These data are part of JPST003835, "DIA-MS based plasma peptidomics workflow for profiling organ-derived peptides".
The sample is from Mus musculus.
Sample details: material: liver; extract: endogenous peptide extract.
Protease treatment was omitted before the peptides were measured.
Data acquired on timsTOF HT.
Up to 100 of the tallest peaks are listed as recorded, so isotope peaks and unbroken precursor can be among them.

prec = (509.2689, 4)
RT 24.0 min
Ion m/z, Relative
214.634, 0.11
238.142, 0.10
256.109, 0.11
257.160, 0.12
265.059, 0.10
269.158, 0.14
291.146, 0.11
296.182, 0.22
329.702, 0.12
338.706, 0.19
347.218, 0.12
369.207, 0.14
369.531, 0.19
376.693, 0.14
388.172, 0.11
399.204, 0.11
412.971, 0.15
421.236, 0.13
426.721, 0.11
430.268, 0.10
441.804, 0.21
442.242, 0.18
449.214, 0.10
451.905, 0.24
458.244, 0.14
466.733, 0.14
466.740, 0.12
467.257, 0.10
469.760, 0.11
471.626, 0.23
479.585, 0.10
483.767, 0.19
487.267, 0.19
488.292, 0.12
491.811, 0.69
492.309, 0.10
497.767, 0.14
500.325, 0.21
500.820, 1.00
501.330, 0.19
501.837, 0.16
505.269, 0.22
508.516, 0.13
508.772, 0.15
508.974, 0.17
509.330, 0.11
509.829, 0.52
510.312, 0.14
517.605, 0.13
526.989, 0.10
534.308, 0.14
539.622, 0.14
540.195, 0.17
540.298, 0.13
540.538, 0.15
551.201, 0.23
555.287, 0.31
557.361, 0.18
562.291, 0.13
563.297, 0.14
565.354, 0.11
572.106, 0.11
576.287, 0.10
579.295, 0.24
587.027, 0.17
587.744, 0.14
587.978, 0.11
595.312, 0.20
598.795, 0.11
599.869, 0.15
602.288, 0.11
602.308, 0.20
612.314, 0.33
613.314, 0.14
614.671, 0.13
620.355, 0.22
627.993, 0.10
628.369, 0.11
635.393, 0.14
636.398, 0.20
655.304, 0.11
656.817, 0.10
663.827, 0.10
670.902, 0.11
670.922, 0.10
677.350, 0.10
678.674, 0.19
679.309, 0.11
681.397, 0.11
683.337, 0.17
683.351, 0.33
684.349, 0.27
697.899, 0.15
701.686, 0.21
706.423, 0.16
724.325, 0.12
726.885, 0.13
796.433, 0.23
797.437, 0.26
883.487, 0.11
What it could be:
1) QGSPPLKEWQSLAGPHSSK - probable, 90%
PTMs: none | Calculated mass: 2033.0330 Da | Precursor mass error: +6.6 ppm | Intensity explained: 15% | Cleavages seen: 8 of 18 | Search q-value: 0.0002 | Protein: Peroxisomal bifunctional enzyme (Ehhadh, Q9DBM2) | Stretches of unproven order: Q1-S3, P4-K7, E8-Q10, H16-K19
Fragment ions:
y9 2+	442.242
b5-H2O	449.214
y4	458.244
y5	555.287
b6-H2O	562.291
b10 2+	576.287
y16 3+	587.978
y6	612.314
y6 iso1	613.314
y12-NH3 2+	655.304
y12 2+	663.827
y7	683.351
y7 iso1	684.349
y8	796.433